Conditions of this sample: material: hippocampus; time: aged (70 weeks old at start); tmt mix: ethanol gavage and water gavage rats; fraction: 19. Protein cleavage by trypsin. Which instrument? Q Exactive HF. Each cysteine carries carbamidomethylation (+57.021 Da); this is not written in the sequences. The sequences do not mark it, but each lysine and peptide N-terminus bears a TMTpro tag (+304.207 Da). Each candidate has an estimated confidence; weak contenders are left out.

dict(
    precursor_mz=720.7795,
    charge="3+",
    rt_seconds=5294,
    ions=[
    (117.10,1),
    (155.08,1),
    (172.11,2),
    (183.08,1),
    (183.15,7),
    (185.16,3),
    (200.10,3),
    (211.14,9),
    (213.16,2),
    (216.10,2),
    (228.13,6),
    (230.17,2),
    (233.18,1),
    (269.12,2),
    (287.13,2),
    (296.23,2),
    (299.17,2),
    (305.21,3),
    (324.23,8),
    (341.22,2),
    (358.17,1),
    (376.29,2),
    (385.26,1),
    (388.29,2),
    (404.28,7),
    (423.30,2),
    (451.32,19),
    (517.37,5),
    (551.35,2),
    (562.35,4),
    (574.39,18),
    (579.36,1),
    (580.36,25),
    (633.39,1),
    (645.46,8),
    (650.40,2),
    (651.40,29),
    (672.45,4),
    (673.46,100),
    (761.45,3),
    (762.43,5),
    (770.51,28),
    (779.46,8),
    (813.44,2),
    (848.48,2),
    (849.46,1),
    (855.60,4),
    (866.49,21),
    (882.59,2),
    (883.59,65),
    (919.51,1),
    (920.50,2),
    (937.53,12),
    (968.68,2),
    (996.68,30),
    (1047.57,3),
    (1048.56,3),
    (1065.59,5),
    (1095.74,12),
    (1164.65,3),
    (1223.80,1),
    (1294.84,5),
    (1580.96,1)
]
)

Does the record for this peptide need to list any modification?
None to report.

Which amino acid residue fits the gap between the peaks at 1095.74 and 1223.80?
It works out to 128.06, which fits glutamine (Q) (residue mass 128.06).

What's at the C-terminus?
Lysine, K.

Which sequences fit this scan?
VLGVPIIVQASQAEK
How sure: 99%
Alternative assignments: none

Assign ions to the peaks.
673.46: b4, 883.59: b6, 996.68: b7, 651.40: y3, 770.51: b5, 580.36: y2, 866.49: y5, 451.32: y1, 574.39: b3, 937.53: y6, 1095.74: b8, 211.14: internal PI, 324.23: internal PII, 645.46: a4, 779.46: y4, 404.28: b1, 183.15: internal PI-CO, 228.13: internal VQ, 1065.59: y7, 1294.84: b10, 517.37: b2, 762.43: y4-NH3, 855.60: a6, 562.35: y2-H2O, 1048.56: y7-NH3, 200.10: internal QA, 305.21: cleaved tag, 761.45: y4-H2O, 1047.57: y7-H2O, 185.16: internal IV-CO, 1164.65: y8, 299.17: internal VQA, 216.10: internal SQ, 287.13: internal QAS, 551.35: internal PIIVQ, 423.30: internal VPII, 968.68: a7, 269.12: internal QAS-H2O, 213.16: internal IV, 341.22: internal IVQ, 376.29: a1, 172.11: internal QA-CO, 848.48: y5-H2O, 920.50: y6-NH3, 1223.80: b9, 1580.96: b13, 919.51: y6-H2O, 849.46: y5-NH3, 358.17: internal ASQA, 633.39: y3-H2O

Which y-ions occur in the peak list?
y1, y2, y3, y4, y5, y6, y7 and y8.